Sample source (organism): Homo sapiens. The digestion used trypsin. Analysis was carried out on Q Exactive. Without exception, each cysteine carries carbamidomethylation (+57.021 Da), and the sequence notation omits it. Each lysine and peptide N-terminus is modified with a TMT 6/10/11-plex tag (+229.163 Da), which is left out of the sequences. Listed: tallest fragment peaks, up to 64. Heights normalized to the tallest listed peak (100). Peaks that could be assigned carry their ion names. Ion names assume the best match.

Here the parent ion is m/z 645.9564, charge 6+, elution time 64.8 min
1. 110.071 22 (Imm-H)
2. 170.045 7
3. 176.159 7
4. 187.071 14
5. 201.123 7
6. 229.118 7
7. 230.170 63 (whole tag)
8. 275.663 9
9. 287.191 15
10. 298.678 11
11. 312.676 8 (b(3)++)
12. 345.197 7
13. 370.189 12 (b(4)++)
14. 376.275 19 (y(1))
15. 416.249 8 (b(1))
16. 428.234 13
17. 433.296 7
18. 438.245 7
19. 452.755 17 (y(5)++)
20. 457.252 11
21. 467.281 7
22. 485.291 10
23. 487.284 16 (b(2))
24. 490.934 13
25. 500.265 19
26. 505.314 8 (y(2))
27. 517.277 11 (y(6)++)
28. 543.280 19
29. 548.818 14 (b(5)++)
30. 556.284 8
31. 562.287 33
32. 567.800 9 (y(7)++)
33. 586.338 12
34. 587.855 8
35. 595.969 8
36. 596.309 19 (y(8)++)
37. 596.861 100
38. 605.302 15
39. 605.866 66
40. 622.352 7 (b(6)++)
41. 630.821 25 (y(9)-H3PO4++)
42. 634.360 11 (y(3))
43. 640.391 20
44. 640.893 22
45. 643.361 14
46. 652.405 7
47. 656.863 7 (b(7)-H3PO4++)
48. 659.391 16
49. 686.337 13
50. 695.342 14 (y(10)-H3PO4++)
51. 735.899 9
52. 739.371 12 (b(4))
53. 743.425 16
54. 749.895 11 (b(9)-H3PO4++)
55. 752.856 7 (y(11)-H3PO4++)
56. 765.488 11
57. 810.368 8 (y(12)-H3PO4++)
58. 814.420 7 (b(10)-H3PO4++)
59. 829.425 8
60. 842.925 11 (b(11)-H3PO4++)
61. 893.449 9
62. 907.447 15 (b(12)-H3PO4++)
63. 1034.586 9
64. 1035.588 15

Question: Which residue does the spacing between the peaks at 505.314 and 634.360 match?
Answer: Gap: 129.046 | Match: glutamate (E) | Residue mass: 129.043

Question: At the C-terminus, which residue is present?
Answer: Lysine, symbol K.

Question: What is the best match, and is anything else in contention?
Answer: {"WAHDKFS[Phospho]GEEGEIEDDES[Phospho]GTENREEK": 0.90, "WAHDKFS[Phospho]GEEGEIEDDESGT[Phospho]ENREEK": 0.10}
Too few site-determining ions to place the modification firmly.